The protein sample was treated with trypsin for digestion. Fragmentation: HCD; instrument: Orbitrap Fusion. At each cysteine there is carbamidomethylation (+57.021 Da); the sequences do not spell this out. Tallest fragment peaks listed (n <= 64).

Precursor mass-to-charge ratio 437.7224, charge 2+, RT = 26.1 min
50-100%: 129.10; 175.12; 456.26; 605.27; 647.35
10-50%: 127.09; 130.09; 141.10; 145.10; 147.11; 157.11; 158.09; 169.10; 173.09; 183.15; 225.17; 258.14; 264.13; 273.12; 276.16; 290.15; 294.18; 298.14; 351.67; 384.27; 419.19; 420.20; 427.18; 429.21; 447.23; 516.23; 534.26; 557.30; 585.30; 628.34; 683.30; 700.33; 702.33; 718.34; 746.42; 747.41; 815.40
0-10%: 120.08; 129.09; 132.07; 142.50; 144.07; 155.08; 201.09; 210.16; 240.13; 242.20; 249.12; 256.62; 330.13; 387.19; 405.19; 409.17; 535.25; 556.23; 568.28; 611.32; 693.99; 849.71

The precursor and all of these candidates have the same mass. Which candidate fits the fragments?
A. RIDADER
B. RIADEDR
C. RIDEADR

Candidate B. The number of matched b and y ions is 5 for A, 7 for B and 5 for C.

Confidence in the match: near certain
Identified fragments:
  175.12 y1
  290.15 y2
  419.19 y3
  718.34 y6
  456.26 b4
  585.30 b5
  700.33 b6
  157.11 y1-H2O
  158.09 y1-NH3
  273.12 y2-NH3
  568.28 b5-NH3
  683.30 b6-NH3
  242.20 a2
  557.30 a5
  429.21 p-NH3++
Probably mixed in: KVISSANR, charge 2, m/z 437.76; its peaks: y4 447.23, y5 534.26, y6 647.35, y7 746.42